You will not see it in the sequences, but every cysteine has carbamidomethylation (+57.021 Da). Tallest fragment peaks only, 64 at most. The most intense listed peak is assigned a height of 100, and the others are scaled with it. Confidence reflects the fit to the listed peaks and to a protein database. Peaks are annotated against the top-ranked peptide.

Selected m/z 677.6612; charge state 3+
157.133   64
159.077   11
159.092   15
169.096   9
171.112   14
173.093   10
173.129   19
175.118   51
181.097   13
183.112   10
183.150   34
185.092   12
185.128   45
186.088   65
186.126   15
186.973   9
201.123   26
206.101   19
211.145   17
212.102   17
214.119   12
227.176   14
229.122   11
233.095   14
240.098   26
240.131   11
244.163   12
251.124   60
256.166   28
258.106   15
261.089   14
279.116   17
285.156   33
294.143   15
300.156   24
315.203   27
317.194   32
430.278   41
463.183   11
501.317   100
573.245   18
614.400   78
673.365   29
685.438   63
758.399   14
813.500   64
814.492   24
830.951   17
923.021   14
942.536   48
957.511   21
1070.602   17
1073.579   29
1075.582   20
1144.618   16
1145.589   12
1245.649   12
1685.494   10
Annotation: 175.118 -> y1 +R | 317.194 -> y3 +AA | 430.278 -> y4 +L | 501.317 -> y5 +A | 614.400 -> y6 +L | 685.438 -> y7 +A | 813.500 -> y8 +Q | 942.536 -> y9 +E | 1073.579 -> y10 +M | 1144.618 -> y11 +A | 1245.649 -> y12 +T | 279.116 -> b2 +MF | 251.124 -> a2 | 157.133 -> int AL-CO | 159.077 -> int SA | 173.093 -> int TA | 185.128 -> int AL | 233.095 -> int ME-CO | 256.166 -> int ALA | 261.089 -> int ME
Ranked matches: {"MFSAADYTAMEQALALAAR": "99%"}
Modifications: none
Formula: C88H139N23O28S2
Share of listed intensity explained: 53%
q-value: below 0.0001
Protein: Riboflavin biosynthesis protein RibD (ribD, Q1LJW5)
Location: 1-19
Protein's organism: Cupriavidus metallidurans
Observed mass: 2029.962 Da
Residues whose order the peaks leave open: M1-F2, S3-Y7

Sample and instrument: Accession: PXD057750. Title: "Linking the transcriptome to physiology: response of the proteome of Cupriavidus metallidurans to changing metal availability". Sample organism: Cupriavidus metallidurans CH34. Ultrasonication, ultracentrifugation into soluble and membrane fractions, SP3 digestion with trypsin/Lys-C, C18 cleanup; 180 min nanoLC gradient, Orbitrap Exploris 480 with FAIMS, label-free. Digested with trypsin. Data were collected with HCD fragmentation on Orbitrap Exploris 480.